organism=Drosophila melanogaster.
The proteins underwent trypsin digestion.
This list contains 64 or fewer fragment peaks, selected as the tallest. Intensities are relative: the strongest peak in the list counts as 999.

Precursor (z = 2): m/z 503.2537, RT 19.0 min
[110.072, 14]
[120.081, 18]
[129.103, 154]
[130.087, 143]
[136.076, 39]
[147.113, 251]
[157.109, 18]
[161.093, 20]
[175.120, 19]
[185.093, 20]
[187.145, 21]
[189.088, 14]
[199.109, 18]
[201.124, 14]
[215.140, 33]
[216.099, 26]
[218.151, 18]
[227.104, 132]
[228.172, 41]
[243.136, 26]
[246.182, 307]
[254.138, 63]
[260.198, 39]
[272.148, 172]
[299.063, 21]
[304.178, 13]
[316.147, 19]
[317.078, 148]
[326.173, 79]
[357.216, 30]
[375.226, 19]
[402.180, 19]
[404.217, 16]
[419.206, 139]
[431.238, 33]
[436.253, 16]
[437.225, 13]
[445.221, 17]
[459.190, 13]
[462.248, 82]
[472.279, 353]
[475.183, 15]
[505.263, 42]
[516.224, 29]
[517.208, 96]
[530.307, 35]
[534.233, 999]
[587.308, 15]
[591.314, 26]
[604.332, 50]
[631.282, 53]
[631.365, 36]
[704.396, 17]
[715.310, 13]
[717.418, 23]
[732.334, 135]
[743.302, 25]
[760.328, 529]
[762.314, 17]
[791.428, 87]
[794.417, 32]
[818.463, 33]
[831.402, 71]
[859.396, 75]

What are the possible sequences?
RFDDPEVK, firm

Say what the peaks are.
147.113: y1
246.182: y2
375.226: y3
472.279: y4
587.308: y5
304.178: b2
419.206: b3
534.233: b4
631.282: b5
316.147: b5^2
760.328: b6
859.396: b7
129.103: y1-H2O
130.087: y1-NH3
228.172: y2-H2O
357.216: y3-H2O
402.180: b3-NH3
516.224: b4-H2O
517.208: b4-NH3
743.302: b6-NH3
732.334: a6
831.402: a7
199.109: int(PE-CO)
227.104: int(PE)
326.173: int(PEV)
475.183: int(FDDP)
120.081: imm(F)

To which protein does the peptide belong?
Heat shock 70 kDa protein cognate 5 (Hsc70-5, P29845), residues 126 to 133.

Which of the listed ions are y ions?
y1, y2, y3, y4 and y5.

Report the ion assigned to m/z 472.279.
The peak at m/z 472.279 is the ion y4, which here means the last 4 residues (PEVK), charge 1+.

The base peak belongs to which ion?
For m/z 534.233, the assignment is b4: the first 4 residues (RFDD), charge 1+.